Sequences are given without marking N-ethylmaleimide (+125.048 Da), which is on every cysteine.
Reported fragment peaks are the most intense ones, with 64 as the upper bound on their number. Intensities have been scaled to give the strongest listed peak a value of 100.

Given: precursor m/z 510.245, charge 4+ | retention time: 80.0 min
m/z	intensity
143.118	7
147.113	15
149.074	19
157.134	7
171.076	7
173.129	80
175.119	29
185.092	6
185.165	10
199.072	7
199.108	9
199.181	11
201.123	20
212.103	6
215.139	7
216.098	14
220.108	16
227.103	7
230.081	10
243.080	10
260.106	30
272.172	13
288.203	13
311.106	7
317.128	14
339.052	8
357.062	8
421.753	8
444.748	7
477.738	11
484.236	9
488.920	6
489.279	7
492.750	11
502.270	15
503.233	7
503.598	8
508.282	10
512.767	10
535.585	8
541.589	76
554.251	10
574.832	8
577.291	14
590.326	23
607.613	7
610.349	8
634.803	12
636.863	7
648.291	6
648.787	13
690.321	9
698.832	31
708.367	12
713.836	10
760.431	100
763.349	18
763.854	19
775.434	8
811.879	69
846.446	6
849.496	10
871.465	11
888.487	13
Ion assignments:
y1 +R: 175.119
y2 +L: 288.203
y8²⁺: 512.767
y9²⁺ +E: 577.291
y10²⁺ +D: 634.803
y11²⁺ +Q: 698.832
y12²⁺ +E: 763.349
y13²⁺ +P: 811.879
y13³⁺: 541.589
b2 +SI: 201.123
b13³⁺: 503.233
y11-NH3²⁺: 690.321
a2: 173.129
y12²⁺ 13C: 763.854
Interpretation: SITNPEQDEERAHNELR (99%)
Modified residues: none
Molecular formula: C82H132N28O33
Share of listed intensity explained: 40%
Species: Drosophila melanogaster
Order not shown by the fragments: S1-I2, T3-N4, E10-H13, N14-E15

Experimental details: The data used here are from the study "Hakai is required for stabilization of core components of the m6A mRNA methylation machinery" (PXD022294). Species: Drosophila melanogaster. Recorded for this sample: strain: S2R+; material: cells; genotype: control knockdown (lacZ dsRNA). Peptides were generated by digestion with trypsin. Instrument: Q Exactive Plus (fragmentation by HCD).